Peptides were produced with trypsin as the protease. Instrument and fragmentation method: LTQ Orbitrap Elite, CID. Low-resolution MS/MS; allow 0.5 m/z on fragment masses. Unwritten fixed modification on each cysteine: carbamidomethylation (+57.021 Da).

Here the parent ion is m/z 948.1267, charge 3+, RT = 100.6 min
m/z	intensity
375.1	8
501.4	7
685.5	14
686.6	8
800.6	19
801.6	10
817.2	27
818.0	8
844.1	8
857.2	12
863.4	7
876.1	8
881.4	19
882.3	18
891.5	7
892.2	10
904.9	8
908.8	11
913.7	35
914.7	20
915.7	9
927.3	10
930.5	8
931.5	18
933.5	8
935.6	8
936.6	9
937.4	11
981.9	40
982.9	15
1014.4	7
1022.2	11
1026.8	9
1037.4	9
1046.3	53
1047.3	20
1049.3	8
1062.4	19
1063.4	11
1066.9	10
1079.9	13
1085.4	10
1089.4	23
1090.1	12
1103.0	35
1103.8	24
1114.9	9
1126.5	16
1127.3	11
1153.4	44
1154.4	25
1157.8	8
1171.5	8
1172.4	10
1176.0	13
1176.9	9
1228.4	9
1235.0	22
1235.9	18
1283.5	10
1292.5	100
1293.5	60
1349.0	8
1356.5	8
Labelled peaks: b3 375.1 | y4 501.4 | y6 685.5 | y6 isotope 686.6 | y7 800.6 | y7 isotope 801.6 | y14++ 817.2 | b7-H2O 863.4 | b7 or y15++ 881.4 | b15++ 908.8 | y8 913.7 | y8 isotope 914.7 | b8-NH3 935.6 | y17++ 981.9 | b17++ 1022.2 | y9 1026.8 | y18++ 1046.3 | b18++ 1079.9 | y19++ 1103.0 | b19++ 1114.9 | y20++ 1153.4 | y10 1157.8 | b20++ 1171.5 | b21++ 1228.4 | y21++ 1235.0 | y22++ or b22++ 1292.5 | b23++ 1349.0 | y23++ 1356.5
Best hit: MQDYTLEAEEGRDM[+15.9949]MLLDALIQLK
Match confidence: moderate, 80%
Other contenders: MQDYTLEAEEGRDMM[+15.9949]LLDALIQLK [very weak, 20%]
Precursor neutral mass: 2841.358 Da